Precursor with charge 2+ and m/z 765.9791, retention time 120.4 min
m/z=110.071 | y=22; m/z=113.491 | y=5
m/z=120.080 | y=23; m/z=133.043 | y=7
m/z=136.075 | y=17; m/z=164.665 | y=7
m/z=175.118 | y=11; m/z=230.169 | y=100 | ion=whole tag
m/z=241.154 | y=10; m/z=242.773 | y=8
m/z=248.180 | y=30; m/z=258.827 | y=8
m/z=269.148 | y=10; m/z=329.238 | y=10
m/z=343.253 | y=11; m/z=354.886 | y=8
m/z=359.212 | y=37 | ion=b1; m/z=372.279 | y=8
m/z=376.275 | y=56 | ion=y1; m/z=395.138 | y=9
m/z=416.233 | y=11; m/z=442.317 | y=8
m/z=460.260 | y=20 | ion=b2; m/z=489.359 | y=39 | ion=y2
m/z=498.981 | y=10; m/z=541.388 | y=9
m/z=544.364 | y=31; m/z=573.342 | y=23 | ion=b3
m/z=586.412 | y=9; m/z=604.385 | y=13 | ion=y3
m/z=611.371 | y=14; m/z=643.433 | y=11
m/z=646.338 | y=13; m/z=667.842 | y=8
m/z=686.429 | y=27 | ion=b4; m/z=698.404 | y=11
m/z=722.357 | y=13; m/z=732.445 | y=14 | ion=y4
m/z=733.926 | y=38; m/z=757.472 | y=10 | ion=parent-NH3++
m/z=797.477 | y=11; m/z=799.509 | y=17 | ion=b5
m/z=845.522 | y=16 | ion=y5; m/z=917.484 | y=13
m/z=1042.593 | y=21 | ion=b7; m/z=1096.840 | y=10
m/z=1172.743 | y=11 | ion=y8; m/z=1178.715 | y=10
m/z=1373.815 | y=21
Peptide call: [TMT6plex]-ETIIIQDLK[TMT6plex] [99%]
PTMs: a TMT 6/10/11-plex tag on the N-terminus and a TMT 6/10/11-plex tag on K9; Elemental formula: C64[13C]8H125N13[15N]2O20; Precursor error: +0.1 ppm; Share of listed intensity explained: 47%; Cleavages seen: 8 of 8; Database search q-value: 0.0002; From protein: Early endosome antigen 1 (EEA1, A0ABI7XHW7); Residues: 202-210; Species: Felis catus

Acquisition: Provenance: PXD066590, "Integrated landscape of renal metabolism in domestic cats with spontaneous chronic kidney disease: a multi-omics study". The sample was taken from Felis catus. Sample conditions: material: kidney cortex. The peptides come from proteins digested with trypsin. Instrument: Orbitrap Fusion Lumos.